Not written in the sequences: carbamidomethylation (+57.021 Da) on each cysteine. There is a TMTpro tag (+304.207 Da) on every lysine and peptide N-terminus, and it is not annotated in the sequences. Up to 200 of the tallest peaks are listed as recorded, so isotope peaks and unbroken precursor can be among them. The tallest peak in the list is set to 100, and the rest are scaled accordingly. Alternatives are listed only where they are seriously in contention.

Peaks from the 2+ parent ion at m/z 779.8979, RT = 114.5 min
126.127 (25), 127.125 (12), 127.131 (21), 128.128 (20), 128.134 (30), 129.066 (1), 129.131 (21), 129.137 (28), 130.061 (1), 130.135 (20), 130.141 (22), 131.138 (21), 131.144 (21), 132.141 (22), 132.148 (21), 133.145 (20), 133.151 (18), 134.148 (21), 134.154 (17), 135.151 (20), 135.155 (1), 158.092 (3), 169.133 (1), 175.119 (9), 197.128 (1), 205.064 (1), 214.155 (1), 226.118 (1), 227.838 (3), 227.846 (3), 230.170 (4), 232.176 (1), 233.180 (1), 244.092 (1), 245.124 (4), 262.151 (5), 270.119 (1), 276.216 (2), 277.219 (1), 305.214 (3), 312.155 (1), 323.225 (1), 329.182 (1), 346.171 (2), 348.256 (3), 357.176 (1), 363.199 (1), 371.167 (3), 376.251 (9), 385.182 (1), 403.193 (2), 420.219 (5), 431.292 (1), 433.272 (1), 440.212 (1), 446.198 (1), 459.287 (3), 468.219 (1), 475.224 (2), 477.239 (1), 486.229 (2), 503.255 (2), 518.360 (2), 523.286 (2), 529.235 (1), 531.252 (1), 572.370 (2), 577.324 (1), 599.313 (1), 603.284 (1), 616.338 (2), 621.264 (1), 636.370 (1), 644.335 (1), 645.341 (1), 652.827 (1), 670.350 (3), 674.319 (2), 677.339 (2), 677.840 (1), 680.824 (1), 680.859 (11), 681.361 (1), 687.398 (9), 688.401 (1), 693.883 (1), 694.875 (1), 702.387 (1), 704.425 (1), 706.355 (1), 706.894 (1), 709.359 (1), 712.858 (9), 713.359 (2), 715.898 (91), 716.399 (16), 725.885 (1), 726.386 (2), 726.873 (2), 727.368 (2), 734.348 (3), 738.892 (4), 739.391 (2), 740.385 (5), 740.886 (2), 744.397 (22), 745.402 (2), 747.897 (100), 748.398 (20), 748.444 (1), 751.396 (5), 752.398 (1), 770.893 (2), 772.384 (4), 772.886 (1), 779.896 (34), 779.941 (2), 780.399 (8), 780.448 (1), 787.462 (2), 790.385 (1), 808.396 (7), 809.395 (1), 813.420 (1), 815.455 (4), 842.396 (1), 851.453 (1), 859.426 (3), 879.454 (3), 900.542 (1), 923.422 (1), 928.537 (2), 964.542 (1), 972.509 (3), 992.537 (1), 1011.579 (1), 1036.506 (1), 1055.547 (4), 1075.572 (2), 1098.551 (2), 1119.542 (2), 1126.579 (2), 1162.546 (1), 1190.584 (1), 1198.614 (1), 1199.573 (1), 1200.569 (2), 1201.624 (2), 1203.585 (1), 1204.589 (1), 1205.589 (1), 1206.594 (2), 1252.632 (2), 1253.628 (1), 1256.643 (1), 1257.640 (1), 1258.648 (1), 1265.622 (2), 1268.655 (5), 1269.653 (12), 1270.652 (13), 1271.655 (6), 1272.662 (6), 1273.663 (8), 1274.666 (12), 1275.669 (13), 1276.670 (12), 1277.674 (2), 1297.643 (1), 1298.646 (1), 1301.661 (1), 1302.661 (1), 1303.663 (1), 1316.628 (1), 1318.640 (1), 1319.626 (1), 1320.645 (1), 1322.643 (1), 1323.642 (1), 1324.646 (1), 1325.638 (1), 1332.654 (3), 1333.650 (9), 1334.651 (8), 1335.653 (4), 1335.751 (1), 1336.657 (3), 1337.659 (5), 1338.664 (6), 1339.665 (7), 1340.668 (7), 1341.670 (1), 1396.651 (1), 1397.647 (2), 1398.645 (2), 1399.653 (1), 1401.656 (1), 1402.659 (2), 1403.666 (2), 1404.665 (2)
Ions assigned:
126.127 → reporter
127.125 → reporter
127.131 → reporter
128.128 → reporter
128.134 → reporter
129.131 → reporter
129.137 → reporter
130.135 → reporter
130.141 → reporter
131.138 → reporter
131.144 → reporter
132.141 → reporter
132.148 → reporter
133.145 → reporter
133.151 → reporter
134.148 → reporter
134.154 → reporter
135.151 → reporter
135.155 → reporter
158.092 → y1-NH3+
175.119 → y1+
245.124 → y2-NH3+
262.151 → y2+
305.214 → intact tag
346.171 → y3-NH3+
348.256 → a1+
363.199 → y3+
376.251 → b1+
403.193 → y4-NH3+
420.219 → y4+
459.287 → b2-CH4SO+
503.255 → y5-CH4SO+
523.286 → b2+
572.370 → b3-CH4SO+
616.338 → y6-CH4SO+
636.370 → b3+
687.398 → b4-CH4SO+
688.401 → b4-CH4SO+ M+1
744.397 → y7-CH4SO+
745.402 → y7-CH4SO+ M+1
747.897 → p-CH4SO++
748.398 → p-CH4SO++ M+1
751.396 → b4+
752.398 → b4+ M+1
770.893 → p-H2O++
779.896 → p++
780.399 → p++ M+1
790.385 → y7-H2O+
808.396 → y7+
809.395 → y7+ M+1
815.455 → b5-CH4SO+
859.426 → y8-CH4SO+
879.454 → b5+
923.422 → y8+
928.537 → b6-CH4SO+
964.542 → a6+
972.509 → y9-CH4SO+
992.537 → b6+
1036.506 → y9+
1075.572 → b7-CH4SO+
1119.542 → y10-CH4SO+
1269.653 → a9+
1270.652 → a9+ M+1
1271.655 → a9+ M+2
1272.662 → a9+ M+3
1297.643 → b9+
1298.646 → b9+ M+1
Candidates, best first: {"AM(+15.99)LDQLM(+15.99)GTSR": "90%"}
PTMs: oxidation on M2 and oxidation on M7
Elemental formula: C57[13C]7H112N16[15N]2O22S2
Calculated mass: 1557.7816 Da
Precursor mass error: -0.2 ppm
Backbone bonds with an ion: 10 of 10
Taxon: Homo sapiens

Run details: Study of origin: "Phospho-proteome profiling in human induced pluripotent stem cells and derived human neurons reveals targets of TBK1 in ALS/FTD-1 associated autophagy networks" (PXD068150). Sample origin: Homo sapiens. Conditions of this sample: method: TMTpro 18-plex, Orbitrap HCD MS2. Proteins were subjected to digestion with trypsin. The technique used to fragment the peptides was HCD.